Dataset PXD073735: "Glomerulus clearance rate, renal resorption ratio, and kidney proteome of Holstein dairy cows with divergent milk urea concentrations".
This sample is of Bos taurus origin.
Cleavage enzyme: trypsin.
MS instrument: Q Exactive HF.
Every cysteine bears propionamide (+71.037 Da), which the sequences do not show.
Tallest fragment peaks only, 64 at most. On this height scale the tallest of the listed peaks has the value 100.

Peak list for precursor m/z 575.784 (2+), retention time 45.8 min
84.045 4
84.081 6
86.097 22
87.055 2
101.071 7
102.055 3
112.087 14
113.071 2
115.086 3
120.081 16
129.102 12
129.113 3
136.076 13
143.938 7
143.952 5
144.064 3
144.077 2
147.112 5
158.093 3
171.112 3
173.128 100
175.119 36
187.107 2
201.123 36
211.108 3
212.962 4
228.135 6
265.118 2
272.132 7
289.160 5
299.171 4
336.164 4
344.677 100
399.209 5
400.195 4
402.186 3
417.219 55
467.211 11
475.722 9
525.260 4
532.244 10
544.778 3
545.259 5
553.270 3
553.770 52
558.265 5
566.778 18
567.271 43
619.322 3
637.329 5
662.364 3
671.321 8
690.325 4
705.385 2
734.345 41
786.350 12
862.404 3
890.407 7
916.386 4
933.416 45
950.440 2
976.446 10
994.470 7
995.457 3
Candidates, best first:
1. TVFDRDQNR: confident
Elemental formula: C47H75N17O17
Theoretical neutral mass: 1149.5527 Da
Intensity explained: 75%
Backbone bonds with an ion: 8 of 8
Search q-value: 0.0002
Measured neutral mass: 1149.553 Da
Identified fragments: 175.119 y1 +R, 289.160 y2 +N, 417.219 y3 +Q, 532.244 y4 +D, 344.677 y5^2 +R, 402.186 y6^2 +D, 950.440 y7 +F, 475.722 y7^2, 525.260 y8^2 +V, 201.123 b2 +TV, 619.322 b5 +FDR, 734.345 b6 +D, 862.404 b7 +Q, 976.446 b8 +N, 158.093 y1-17, 272.132 y2-17, 399.209 y3-18, 400.195 y3-17, 671.321 y5-17, 336.164 y5-17^2, 786.350 y6-17, 933.416 y7-17, 467.211 y7-17^2, 173.128 a2, 566.778 parent-18^2, 567.271 parent-17^2, 84.045 Q-17 immonium, 87.055 N immonium, 101.071 Q immonium, 112.087 R-17 immonium, 120.081 F immonium, 129.113 R immonium